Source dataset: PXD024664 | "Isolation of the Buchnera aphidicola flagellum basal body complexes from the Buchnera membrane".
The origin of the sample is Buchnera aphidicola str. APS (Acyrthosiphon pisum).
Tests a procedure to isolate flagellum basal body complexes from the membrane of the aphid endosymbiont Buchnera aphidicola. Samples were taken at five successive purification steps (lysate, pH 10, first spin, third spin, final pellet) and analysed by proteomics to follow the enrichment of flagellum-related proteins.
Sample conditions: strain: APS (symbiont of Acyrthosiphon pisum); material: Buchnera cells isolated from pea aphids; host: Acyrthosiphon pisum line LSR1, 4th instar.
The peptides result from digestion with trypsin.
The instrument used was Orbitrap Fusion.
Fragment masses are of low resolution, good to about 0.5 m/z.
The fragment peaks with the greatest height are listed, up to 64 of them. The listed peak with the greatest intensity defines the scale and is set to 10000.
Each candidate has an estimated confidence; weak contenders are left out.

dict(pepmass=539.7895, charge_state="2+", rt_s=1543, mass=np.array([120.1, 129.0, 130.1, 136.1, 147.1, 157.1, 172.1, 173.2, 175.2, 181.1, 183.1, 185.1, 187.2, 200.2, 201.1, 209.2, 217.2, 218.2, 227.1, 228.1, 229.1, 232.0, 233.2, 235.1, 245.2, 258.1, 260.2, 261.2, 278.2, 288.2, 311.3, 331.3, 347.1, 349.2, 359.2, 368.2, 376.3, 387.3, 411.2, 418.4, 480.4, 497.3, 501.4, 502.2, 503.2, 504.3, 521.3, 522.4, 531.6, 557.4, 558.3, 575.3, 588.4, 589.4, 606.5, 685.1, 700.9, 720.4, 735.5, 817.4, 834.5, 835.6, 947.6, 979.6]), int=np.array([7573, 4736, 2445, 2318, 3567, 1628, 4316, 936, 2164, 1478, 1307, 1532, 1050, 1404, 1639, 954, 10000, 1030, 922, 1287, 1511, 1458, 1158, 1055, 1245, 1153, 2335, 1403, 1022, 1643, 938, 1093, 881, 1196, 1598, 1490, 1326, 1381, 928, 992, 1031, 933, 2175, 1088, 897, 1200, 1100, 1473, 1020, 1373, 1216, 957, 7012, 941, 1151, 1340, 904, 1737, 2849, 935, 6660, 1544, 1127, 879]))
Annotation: {"147.1": "y1 +K", "260.2": "y2 +I", "331.3": "y3 +A", "606.5": "y5 +FQ", "720.4": "y6 +N", "834.5": "y7 +N", "947.6": "y8 +I", "245.2": "b2 +MI", "359.2": "b3 +N", "129.0": "y1-H2O", "817.4": "y7-NH3", "227.1": "b2-H2O", "217.2": "a2", "120.1": "immonium F", "835.6": "y7 isotope"}
What it could be:
1. MINNFQAIK - confident, 99%
Chemical formula: C48H79N13O13S | Monoisotopic mass: 1077.5641 Da | Mass error: +0.3 ppm | Backbone bonds with an ion: 7 of 8 | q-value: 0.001